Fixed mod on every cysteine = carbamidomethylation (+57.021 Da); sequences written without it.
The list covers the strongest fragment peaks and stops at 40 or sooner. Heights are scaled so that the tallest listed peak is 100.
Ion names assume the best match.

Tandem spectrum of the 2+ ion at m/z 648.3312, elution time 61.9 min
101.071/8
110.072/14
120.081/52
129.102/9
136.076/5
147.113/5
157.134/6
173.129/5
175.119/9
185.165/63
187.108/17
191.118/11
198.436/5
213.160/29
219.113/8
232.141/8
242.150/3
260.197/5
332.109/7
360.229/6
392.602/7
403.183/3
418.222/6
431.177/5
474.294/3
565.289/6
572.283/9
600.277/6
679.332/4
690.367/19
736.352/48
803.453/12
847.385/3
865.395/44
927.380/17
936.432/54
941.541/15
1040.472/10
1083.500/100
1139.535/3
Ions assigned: 120.081 = Imm-F; 175.119 = y1+; 185.165 = a2+; 191.118 = FA-CO internal; 213.160 = b2+; 219.113 = FA internal; 232.141 = y2+; 360.229 = b3+; 418.222 = y3+; 565.289 = y4+; 679.332 = y5+; 736.352 = y6+; 847.385 = y7-H2O+; 865.395 = y7+; 936.432 = y8+; 1083.500 = y9+
Likeliest peptide: VIFAEGNFWGR (high, 99%)
Modifications: none
Chemical formula: C62H86N16O15
Theoretical neutral mass: 1294.6459 Da
Backbone bonds with an ion: 9 of 10
Neutral mass: 1294.648 Da
Order not shown by the fragments: V1-I2

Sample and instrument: In terms of species, the sample is from Schistosoma mansoni. Conditions of this sample: material: esophageal fragment; time: adult, 45 days after mouse infection. The proteins had been digested by trypsin.